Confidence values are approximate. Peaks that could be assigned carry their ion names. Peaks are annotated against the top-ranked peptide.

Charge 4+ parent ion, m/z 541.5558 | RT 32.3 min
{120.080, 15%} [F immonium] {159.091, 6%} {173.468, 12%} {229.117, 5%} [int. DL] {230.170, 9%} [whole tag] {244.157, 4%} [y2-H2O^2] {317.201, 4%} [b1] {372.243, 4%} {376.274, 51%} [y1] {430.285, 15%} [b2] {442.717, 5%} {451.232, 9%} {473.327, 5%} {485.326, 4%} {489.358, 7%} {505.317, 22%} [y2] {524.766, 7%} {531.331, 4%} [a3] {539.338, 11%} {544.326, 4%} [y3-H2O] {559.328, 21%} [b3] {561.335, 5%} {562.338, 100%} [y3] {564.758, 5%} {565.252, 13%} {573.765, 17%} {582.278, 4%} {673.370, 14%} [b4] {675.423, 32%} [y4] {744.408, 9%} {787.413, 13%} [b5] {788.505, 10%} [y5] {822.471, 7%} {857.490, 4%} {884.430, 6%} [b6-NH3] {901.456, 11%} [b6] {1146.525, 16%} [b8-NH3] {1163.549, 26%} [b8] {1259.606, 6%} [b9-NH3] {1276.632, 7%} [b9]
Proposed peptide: [+229.1629]-SLENNNFDLVILGEK[+229.1629], probability 0.99
Chemical formula: C91[13C]8H161N21[15N]2O30
Precursor mass error: -2.2 ppm
Explained intensity: 75%
Cleavages seen: 13 of 14
Source protein: ATP synthase subunit gamma (CTHT_0057740, G0SCM3)
Taxon: Chaetomium thermophilum

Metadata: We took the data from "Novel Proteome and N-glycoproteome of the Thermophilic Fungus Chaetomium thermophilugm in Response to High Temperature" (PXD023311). The sample was obtained from Thermochaetoides thermophila. Sample conditions: strain: CGMCC 3.17990; material: mycelium; medium: CCM medium; time: 3 days growth; temperature: 30, 50 and 55 °C mixed in one TMT set; fraction: 1. Enzyme used for proteolysis: trypsin. MS/MS on Q Exactive Plus, fragmentation by HCD.